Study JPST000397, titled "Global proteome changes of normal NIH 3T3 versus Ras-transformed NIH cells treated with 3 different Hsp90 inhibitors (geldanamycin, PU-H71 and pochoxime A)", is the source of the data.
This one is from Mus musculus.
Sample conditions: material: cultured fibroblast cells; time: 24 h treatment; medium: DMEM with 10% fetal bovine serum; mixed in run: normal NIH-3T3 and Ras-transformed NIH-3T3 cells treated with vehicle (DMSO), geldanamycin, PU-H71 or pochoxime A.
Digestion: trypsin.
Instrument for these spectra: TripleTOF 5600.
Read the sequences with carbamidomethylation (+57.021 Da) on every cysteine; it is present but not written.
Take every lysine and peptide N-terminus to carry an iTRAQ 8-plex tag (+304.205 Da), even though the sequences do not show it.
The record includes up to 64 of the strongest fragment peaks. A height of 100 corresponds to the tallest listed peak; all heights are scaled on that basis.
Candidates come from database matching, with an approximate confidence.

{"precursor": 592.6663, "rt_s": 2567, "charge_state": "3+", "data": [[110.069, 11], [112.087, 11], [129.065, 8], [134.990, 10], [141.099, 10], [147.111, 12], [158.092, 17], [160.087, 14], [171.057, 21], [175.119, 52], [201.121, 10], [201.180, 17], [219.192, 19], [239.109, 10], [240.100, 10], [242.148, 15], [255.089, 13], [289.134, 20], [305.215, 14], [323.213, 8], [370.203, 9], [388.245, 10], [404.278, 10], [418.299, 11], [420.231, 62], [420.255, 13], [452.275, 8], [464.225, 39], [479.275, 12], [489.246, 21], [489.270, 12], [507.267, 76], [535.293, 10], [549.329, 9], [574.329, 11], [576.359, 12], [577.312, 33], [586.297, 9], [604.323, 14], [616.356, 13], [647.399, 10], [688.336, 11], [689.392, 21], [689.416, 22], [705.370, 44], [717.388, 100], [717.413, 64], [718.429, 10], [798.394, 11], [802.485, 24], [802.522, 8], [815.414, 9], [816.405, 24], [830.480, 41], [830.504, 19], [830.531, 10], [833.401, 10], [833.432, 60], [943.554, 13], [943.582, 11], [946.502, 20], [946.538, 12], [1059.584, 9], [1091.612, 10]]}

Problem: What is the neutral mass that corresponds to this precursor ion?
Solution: Neutral mass: 1774.977 Da; formula: (m/z − 1.00728) × 3.

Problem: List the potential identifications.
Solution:
- DSPLLLQQISAMR | high

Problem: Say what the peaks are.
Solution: 112.09 = Imm-R-17, 158.09 = y1-17, 175.12 = y1, 201.12 = internal IS, 242.15 = internal LQ, 289.13 = y2-17, 464.23 = y4, 479.28 = a2, 489.27 = b2-18, 507.27 = b2, 577.31 = y5, 604.32 = b3, 688.34 = y6-17, 689.42 = a4, 705.37 = y6, 717.41 = b4, 815.41 = y7-18, 816.41 = y7-17, 830.50 = b5, 833.43 = y7, 943.58 = b6, 946.50 = y8, 1059.58 = y9

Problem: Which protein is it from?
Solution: Dynactin subunit 1 (Dctn1, O08788), residues 1089 to 1101.

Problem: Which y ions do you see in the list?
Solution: y1, y4, y5, y6, y7, y8 and y9.

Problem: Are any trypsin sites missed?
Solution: No site was missed.

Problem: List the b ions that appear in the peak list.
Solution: b2, b3, b4, b5 and b6.